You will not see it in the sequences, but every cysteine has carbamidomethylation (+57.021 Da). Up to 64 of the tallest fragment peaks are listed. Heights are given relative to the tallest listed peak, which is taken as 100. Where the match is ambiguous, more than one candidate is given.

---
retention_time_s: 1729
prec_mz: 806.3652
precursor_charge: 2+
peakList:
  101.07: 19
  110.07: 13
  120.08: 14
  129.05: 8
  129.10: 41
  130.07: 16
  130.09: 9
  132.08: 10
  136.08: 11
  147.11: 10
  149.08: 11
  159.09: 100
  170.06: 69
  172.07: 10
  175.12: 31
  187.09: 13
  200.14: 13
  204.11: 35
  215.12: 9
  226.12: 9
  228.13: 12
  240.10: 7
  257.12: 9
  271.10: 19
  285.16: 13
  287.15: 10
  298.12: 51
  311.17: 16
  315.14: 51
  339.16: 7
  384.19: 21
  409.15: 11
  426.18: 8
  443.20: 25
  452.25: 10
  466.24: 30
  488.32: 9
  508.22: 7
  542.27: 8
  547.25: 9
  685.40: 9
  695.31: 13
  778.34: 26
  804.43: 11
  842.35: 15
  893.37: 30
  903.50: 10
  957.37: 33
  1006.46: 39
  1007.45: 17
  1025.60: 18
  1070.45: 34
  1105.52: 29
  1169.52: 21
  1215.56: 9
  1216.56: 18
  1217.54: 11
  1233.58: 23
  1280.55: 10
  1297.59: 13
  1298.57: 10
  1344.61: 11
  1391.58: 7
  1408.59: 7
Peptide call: WQQVIDM[+15.9949]NDYQR (99%)
Modifications: oxidation on M7; Precursor error: +0.7 ppm; Protein: UDP-glucose 6-dehydrogenase (UGDH, O60701); Protein positions: 300-311; Residues whose order the peaks leave open: W1-Q2, N8-D9, Y10-Q11
Peak assignments:
Imm-Q: 101.07
Imm-Y: 136.08
Imm-W: 159.09
y1: 175.12
a2: 287.15
b2-NH3: 298.12
b2: 315.14
b3-NH3: 426.18
b3: 443.20
y3: 466.24
b4: 542.27
y5: 695.31
y6-CH4SO: 778.34
y6: 842.35
y7-CH4SO: 893.37
y7: 957.37
y8-CH4SO: 1006.46
y8: 1070.45
y9-CH4SO: 1105.52
y9: 1169.52
y10-CH4SO: 1233.58
y10-NH3: 1280.55
y10: 1297.59
y11-NH3: 1408.59

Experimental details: Taxon: Homo sapiens. Recorded for this sample: run type: fraction series; strain: MHCC97H; material: cells; health: hepatocellular carcinoma; method: Q Exactive, data-dependent LC-MS/MS. Fragment ions were generated by HCD.